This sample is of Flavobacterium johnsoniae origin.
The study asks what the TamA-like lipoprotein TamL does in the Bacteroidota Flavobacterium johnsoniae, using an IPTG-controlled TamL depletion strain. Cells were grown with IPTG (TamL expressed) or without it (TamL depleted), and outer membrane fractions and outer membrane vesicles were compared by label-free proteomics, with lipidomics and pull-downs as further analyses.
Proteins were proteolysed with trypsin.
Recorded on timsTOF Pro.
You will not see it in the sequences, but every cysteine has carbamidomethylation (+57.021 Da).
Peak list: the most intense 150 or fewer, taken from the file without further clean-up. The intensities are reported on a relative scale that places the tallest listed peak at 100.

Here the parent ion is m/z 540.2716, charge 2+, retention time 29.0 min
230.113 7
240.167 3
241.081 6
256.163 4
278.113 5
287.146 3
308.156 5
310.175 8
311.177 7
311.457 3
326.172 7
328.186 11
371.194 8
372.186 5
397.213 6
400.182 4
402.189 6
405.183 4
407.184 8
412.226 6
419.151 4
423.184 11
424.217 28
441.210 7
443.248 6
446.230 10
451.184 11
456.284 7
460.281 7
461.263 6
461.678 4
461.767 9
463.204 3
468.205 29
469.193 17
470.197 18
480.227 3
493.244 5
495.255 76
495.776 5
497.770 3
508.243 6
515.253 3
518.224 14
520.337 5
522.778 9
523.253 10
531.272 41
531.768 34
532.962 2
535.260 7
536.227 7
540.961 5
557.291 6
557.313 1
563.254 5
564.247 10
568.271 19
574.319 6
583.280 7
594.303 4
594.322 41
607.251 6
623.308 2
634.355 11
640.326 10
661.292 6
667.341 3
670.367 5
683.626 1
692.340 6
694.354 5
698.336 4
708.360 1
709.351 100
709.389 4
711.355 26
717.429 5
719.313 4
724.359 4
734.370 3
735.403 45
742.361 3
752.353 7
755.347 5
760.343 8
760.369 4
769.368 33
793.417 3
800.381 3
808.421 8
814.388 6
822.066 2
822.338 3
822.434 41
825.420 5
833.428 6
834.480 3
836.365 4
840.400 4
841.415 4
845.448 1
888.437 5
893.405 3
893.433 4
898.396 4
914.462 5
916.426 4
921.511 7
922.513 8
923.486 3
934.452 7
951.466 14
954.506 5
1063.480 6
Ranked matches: {"QEIDVANYK": 0.99}
Molecular formula: C47H74N12O17
Calculated monoisotopic mass: 1078.5295 Da
Precursor error: -0.8 ppm
Cleavages seen: 6 of 8
Protein: Outer membrane cobalamin receptor protein (SAMN05444388_102490, A0A1M5JE59)
Protein positions: 80-88
Organism: Flavobacterium johnsoniae
Residues the ladder does not order: Q1-E2, Y8-K9
Matched peaks: 310.175 = y2, 424.217 = y3, 495.255 = y4, 594.322 = y5, 709.351 = y6, 822.434 = y7, 371.194 = b3, 934.452 = y8-NH3, 241.081 = b2-NH3, 468.205 = b4-H2O, 469.193 = b4-NH3, 752.353 = b7-H2O, 230.113 = a2, 278.113 = int(NY), 328.186 = int(IDV), 400.182 = int(DVAN)